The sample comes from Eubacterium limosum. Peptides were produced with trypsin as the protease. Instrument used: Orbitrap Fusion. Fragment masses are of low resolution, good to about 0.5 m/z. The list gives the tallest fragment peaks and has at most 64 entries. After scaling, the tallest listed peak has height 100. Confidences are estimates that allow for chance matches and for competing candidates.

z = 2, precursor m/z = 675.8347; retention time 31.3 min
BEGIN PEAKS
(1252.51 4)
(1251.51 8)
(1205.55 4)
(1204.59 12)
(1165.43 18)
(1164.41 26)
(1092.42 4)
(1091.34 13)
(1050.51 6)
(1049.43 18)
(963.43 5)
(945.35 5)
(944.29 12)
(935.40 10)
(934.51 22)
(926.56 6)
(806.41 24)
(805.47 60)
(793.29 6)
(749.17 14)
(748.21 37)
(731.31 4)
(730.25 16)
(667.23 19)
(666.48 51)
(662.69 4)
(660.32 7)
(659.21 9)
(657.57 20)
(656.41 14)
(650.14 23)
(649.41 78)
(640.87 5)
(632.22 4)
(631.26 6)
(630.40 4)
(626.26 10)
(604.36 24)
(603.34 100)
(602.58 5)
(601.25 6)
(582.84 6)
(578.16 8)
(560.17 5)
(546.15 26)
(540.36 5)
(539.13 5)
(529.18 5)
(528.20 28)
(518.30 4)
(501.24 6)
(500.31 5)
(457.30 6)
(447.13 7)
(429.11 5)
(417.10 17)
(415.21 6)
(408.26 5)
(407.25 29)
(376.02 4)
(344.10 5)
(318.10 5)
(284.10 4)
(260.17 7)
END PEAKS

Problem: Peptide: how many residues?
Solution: A total of 12 residues.

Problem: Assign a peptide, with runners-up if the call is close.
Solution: VSDDEMAPVFLK (confidence 99%)

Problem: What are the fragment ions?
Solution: y2 at 260.17, b3-H2O at 284.10, y3 at 407.25, y3 isotope at 408.26, b4 at 417.10, a5 at 518.30, b5-H2O at 528.20, b5-H2O isotope at 529.18, b5 at 546.15, y10 2+ at 582.84, y5 at 603.34, y5 isotope at 604.36, y11 2+ at 626.26, b6-H2O at 659.21, p-H2O 2+ at 666.48, b7-H2O at 730.25, b7-H2O isotope at 731.31, b7 at 748.21, b7 isotope at 749.17, y7 at 805.47, y7 isotope at 806.41, y8 at 934.51, y8 isotope at 935.40, b9 at 944.29, b9 isotope at 945.35, y9 at 1049.43, y9 isotope at 1050.51, b10 at 1091.34, b10 isotope at 1092.42, y10 at 1164.41, y10 isotope at 1165.43, b11 at 1204.59, b11 isotope at 1205.55, y11 at 1251.51, y11 isotope at 1252.51

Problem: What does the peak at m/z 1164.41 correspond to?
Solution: The peak at m/z 1164.41 comes from y10, that is, the last 10 residues (DDEMAPVFLK), charge 1+.

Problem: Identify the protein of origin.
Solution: XRE family transcriptional regulator (B2M23_19735, A0AAC9W501), residues 112 to 123.

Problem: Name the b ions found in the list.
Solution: b4, b5, b7, b9, b10 and b11.